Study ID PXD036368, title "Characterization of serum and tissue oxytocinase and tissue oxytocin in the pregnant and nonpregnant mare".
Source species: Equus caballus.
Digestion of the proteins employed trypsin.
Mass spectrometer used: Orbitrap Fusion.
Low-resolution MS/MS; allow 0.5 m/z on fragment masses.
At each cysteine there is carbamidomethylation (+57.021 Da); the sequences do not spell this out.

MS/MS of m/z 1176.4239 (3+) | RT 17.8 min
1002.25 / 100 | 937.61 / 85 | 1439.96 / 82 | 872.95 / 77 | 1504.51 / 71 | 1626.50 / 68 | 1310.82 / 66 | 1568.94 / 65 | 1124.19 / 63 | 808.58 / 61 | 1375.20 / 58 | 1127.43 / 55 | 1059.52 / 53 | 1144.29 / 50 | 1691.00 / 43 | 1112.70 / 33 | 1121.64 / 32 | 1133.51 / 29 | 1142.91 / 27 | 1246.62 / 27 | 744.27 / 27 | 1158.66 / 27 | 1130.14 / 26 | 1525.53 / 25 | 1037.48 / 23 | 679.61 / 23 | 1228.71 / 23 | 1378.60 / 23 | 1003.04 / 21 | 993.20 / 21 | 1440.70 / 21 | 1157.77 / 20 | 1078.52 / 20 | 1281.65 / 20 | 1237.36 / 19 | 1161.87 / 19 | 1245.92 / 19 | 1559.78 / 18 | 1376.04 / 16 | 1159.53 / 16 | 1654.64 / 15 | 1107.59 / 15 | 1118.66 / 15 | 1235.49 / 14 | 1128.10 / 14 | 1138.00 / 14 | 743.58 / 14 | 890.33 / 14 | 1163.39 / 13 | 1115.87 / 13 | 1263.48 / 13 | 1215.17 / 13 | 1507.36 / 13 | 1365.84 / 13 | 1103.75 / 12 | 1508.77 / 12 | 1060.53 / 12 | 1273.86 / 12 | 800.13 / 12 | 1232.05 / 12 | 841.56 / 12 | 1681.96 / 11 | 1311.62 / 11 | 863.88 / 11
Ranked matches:
  KKNEPEDEEEEEEEEEDEDEEEEEEDEE 0.99
Modified residues: none | Molecular formula: C137H199N31O78 | Backbone bonds with an ion: 17 of 27 | Neutral mass: 3526.250 Da | Residues the ladder does not order: K1-D7, D19-E20
Labelled peaks:
  1037.48 y8
  1281.65 y10
  1525.53 y12
  1654.64 y13
  841.56 b7
  1228.71 b10
  679.61 b11++
  808.58 b13++
  872.95 b14++
  937.61 b15++
  1002.25 b16++
  1059.52 b17++
  1124.19 b18++
  1245.92 b20++
  1310.82 b21++
  1375.20 b22++
  1439.96 b23++
  1504.51 b24++
  1568.94 b25++
  1626.50 b26++
  1691.00 b27++
  1127.43 b27+++
  890.33 y7-H2O
  1263.48 y10-H2O
  863.88 b14-H2O++
  1559.78 b25-H2O++